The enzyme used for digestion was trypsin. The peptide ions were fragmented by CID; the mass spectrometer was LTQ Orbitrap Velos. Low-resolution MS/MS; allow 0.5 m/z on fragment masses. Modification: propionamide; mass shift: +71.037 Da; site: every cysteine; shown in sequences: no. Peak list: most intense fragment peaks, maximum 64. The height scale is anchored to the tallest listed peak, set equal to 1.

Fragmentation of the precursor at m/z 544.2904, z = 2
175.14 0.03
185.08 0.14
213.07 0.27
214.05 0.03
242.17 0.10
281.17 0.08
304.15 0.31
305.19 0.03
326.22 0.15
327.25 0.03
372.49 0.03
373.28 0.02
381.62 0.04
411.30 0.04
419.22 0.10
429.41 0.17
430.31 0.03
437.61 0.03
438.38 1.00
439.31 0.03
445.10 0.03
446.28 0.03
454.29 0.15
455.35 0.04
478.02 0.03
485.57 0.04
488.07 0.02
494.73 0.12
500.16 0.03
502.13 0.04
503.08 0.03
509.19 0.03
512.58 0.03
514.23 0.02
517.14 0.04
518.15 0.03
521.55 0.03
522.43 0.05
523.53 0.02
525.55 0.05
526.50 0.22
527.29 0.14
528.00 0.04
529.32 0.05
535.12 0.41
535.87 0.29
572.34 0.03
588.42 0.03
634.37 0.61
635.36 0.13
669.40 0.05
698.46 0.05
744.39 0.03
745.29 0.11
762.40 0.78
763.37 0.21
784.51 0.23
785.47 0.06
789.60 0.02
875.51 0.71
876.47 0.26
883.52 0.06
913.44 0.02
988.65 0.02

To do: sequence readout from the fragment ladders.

The neutral mass calculated from the precursor m/z 544.2904 and charge 2+ is 1086.566 Da.

y ladder (C-terminus first), start = water + proton (19.018):
y1 175.14: +156.12 = R
y2 304.15: +129.01 = E
y3 419.22: +115.07 = D
y5 634.37: +215.15 = a mass that would fit K/Q + S, or N + T
y6 762.40: +128.03 = K/Q
y7 875.51: +113.11 = L/I
y8 988.65: +113.14 = L/I
What remains between the final y ion and the whole peptide (MH+)? 98.92 = V

From a start of one proton (1.007), the b ions read from the N-terminal end:
b2 213.07: +212.06 = a mass that would fit D + P, or L/I + V
b3 326.22: +113.15 = L/I
b4 454.29: +128.07 = K/Q
b6 669.40: +215.11 = a mass that would fit K/Q + S, or N + T
b7 784.51: +115.11 = D
b8 913.44: +128.93 = E
From the last b ion to the whole peptide (MH+ - H2O): 156.12 = R

Partial sequence: VLL(K/Q)(215.11 Da)DER. Read L as L or I.

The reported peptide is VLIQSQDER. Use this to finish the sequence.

215.11 = SQ (calculated 215.091)
Peptide mass: 1086.567 Da (calculated).

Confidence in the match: 0.99
Peaks accounted for:
| m/z | ion |
|---|---|
| 175.14 | y1 |
| 304.15 | y2 |
| 419.22 | y3 |
| 634.37 | y5 |
| 762.40 | y6 |
| 875.51 | y7 |
| 438.38 | y7^2 |
| 988.65 | y8 |
| 494.73 | y8^2 |
| 213.07 | b2 |
| 326.22 | b3 |
| 454.29 | b4 |
| 669.40 | b6 |
| 784.51 | b7 |
| 913.44 | b8 |
| 529.32 | y4-H2O |
| 744.39 | y6-H2O |
| 745.29 | y6-NH3 |
| 429.41 | y7-H2O^2 |
| 185.08 | a2 |
| 535.12 | p-H2O^2 |
| 455.35 | b4+i |
| 635.36 | y5+i |
| 763.37 | y6+i |
| 785.47 | b7+i |
| 876.47 | y7+i |